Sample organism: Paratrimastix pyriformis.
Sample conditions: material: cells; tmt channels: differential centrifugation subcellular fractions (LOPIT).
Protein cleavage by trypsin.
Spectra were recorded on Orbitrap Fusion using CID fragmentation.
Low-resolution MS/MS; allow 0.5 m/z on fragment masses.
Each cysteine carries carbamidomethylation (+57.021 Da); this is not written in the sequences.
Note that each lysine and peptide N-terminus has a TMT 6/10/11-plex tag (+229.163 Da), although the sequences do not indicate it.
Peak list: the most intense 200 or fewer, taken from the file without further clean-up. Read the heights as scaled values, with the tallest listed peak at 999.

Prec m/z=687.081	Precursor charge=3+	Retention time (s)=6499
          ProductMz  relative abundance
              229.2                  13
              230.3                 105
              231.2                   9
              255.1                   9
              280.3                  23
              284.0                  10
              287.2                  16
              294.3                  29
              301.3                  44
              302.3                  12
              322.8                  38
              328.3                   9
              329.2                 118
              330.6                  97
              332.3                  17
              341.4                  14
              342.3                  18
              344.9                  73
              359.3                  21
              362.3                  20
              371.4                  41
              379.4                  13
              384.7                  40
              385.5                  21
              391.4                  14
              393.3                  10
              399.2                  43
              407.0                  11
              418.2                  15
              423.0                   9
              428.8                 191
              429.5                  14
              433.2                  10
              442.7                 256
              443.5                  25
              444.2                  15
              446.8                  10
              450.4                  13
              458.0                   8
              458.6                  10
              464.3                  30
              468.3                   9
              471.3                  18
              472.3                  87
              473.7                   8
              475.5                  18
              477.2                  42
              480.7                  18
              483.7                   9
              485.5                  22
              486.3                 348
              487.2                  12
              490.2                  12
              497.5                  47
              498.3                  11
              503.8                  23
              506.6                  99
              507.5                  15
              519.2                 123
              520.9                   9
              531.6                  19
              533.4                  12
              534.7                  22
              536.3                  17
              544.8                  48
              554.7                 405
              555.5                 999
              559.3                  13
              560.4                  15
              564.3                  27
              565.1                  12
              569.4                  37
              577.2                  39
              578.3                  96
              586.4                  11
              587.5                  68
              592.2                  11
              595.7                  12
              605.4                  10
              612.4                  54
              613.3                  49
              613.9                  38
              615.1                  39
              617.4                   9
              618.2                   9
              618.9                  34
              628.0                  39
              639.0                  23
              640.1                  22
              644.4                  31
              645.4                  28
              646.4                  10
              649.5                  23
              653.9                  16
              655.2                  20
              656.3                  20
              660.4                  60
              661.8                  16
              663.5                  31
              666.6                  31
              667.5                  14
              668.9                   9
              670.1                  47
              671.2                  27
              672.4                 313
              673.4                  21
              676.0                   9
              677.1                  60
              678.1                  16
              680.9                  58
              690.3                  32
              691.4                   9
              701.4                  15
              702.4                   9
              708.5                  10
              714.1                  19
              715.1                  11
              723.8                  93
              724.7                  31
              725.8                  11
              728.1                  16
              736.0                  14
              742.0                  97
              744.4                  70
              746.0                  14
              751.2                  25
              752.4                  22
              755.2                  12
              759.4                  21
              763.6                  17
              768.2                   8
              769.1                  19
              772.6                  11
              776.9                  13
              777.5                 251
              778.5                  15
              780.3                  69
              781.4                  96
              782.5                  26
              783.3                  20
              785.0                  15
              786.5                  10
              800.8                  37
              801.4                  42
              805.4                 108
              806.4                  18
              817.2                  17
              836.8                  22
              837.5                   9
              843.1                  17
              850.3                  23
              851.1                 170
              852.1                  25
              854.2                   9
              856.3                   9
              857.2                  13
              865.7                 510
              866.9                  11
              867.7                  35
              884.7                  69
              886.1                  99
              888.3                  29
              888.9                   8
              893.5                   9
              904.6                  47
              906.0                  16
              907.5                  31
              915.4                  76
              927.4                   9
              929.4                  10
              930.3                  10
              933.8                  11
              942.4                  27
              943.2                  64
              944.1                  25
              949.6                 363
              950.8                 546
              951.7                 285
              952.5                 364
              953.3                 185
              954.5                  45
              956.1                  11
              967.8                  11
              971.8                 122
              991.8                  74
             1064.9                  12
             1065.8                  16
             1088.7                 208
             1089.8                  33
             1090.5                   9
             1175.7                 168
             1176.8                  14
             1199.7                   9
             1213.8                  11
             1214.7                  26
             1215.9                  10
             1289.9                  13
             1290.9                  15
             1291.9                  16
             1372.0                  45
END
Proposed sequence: KTPVSPSVDLAFIAR
Assignment confidence: almost certain
Mods: only the fixed ones
Calculated mass: 2058.2243 Da
Share of listed intensity explained: 23%
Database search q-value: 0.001
Marked peaks:
y3+	359.3
b5++	486.3
y4+	506.6
y4+ 13C	507.5
b7++	578.3
b1+	587.5
b8++	628.0
y6-H2O+	672.4
y6-H2O+ 13C	673.4
b10++	742.0
b11++	777.5
y7+	805.4
y7+ 13C	806.4
b12++	851.1
b4+	884.7
y8+	904.6
b14++	943.2
b5+	971.8
y10+	1088.7
y10+ 13C	1089.8
y11+	1175.7
y11+ 13C	1176.8
y13+	1372.0